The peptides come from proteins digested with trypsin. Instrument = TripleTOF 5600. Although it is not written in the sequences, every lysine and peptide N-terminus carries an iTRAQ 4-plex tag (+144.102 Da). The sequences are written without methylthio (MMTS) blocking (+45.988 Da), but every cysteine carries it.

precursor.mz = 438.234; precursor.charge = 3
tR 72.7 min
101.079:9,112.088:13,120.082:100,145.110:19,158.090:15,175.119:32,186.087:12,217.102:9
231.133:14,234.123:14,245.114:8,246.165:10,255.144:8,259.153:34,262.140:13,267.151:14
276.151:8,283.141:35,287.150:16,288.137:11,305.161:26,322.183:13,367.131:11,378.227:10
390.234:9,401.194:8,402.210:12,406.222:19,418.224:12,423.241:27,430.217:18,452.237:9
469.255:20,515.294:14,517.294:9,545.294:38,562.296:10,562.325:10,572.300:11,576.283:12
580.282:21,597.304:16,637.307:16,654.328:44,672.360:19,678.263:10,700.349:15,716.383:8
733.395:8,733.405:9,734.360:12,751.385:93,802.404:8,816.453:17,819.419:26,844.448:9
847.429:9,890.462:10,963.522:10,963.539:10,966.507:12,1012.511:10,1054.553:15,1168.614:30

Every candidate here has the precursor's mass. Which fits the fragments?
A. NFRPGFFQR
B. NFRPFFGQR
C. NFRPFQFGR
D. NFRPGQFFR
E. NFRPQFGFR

D = NFRPGQFFR. Matching b and y ions: 9 for A, 7 for B, 7 for C, 12 for D and 8 for E.

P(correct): 99%
Explained peaks: y1 = 175.119 | y2 = 322.183 | y3 = 469.255 | y4 = 597.304 | y5 = 654.328 | y6 = 751.385 | y8 = 1054.553 | b1 = 259.153 | b2 = 406.222 | b3 = 562.325 | b5 = 716.383 | b6 = 844.448 | y1-NH3 = 158.090 | y2-NH3 = 305.161 | y3-NH3 = 452.237 | y4-NH3 = 580.282 | y5-NH3 = 637.307 | y6-NH3 = 734.360 | y7-NH3 = 890.462 | b3-NH3 = 545.294 | a2 = 378.227 | a6 = 816.453 | int. GQ = 186.087 | int. PGQ = 283.141 | imm. R-NH3 = 112.088 | imm. F = 120.082 | whole tag = 145.110